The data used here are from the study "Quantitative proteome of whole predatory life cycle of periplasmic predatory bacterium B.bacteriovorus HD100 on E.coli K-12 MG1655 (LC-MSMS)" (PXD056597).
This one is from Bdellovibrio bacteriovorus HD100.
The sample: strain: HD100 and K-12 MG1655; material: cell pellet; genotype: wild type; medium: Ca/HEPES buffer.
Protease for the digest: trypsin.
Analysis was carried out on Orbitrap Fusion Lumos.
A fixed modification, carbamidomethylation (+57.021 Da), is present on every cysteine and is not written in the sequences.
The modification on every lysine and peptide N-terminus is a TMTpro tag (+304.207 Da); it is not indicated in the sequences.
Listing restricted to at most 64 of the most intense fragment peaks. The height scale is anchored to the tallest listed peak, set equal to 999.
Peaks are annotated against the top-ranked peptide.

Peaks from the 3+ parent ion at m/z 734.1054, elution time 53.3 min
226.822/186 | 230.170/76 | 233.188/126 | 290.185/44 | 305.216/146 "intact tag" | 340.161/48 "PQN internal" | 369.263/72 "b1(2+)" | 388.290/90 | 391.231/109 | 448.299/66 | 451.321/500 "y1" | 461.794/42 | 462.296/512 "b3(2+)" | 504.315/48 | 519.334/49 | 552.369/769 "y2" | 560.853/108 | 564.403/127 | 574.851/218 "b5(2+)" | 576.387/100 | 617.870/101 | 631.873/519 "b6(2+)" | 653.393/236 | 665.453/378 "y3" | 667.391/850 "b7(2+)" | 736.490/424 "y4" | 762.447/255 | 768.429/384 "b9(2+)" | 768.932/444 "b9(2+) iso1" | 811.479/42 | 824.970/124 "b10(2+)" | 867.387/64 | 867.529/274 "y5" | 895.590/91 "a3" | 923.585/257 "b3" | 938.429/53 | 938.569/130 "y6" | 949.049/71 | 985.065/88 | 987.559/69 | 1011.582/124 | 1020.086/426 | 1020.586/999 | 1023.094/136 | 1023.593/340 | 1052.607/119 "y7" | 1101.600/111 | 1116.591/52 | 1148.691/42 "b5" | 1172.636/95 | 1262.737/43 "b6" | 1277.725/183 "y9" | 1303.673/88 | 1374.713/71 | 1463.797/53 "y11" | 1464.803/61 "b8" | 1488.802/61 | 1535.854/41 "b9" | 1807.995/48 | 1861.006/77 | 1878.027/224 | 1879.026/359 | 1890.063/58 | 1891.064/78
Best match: KGEPQNAMAITK [near certain]
Molecular formula: C78[13C]21H169N19[15N]6O27S; Precursor mass error: +3.5 ppm; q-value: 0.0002; Taxon: Bdellovibrio bacteriovorus; Measured neutral mass: 2199.294 Da